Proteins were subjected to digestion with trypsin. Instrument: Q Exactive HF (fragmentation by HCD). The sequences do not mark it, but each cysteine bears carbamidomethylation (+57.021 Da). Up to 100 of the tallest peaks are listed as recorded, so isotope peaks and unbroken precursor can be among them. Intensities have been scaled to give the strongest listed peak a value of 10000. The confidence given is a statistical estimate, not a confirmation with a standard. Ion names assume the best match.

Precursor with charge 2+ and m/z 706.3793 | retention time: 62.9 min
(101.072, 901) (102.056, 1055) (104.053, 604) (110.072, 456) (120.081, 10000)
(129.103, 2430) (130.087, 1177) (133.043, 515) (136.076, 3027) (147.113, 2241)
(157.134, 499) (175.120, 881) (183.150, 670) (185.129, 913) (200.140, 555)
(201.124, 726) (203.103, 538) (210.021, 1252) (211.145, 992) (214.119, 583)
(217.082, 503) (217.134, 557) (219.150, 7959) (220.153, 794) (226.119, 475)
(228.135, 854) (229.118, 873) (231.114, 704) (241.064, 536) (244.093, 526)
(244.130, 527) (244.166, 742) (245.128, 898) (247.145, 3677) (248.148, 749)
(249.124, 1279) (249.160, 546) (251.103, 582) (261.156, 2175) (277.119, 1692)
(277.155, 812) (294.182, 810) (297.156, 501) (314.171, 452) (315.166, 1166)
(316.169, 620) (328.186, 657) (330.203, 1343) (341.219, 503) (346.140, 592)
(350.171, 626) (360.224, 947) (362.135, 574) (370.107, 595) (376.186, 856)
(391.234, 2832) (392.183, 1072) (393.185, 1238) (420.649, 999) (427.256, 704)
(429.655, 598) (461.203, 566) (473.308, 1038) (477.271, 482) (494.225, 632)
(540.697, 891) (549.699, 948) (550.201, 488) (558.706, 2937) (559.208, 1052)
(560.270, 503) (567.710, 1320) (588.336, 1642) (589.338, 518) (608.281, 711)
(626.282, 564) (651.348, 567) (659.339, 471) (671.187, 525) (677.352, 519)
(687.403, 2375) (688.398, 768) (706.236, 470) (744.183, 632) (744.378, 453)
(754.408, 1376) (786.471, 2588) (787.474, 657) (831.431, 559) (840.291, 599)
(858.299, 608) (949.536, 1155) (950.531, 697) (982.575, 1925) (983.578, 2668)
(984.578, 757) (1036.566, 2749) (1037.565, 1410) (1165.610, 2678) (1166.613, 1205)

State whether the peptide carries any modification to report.
No, none.

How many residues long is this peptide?
The peptide has 12 residues.

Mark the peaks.
102.06: imm E; 120.08: imm F; 129.10: y1-H2O; 130.09: y1-NH3; 136.08: imm Y; 147.11: y1; 201.12: internal DL-CO; 214.12: internal VN; 217.08: internal ES; 219.15: a2; 220.15: a2 isotope; 229.12: internal DL; 244.13: y2-NH3; 247.15: b2; 248.15: b2 isotope; 249.12: internal FE-CO; 251.10: internal SY; 261.16: y2; 277.12: internal FE; 314.17: internal VVD; 328.19: internal VDL; 350.17: internal SYV; 360.22: y3; 376.19: b3; 427.26: internal VVDL; 473.31: y4; 588.34: y5; 589.34: y5 isotope; 626.28: b5; 687.40: y6; 786.47: y7; 787.47: y7 isotope; 949.54: y8; 950.53: y8 isotope; 1036.57: y9; 1037.57: y9 isotope; 1165.61: y10; 1166.61: y10 isotope

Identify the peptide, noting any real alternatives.
VFESYVVDLVNK
Match confidence: 0.99
Could also be: none

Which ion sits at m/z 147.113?
m/z 147.113 corresponds to y1, i.e. the last residue (K), charge 1+.

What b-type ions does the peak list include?
b2, b3 and b5.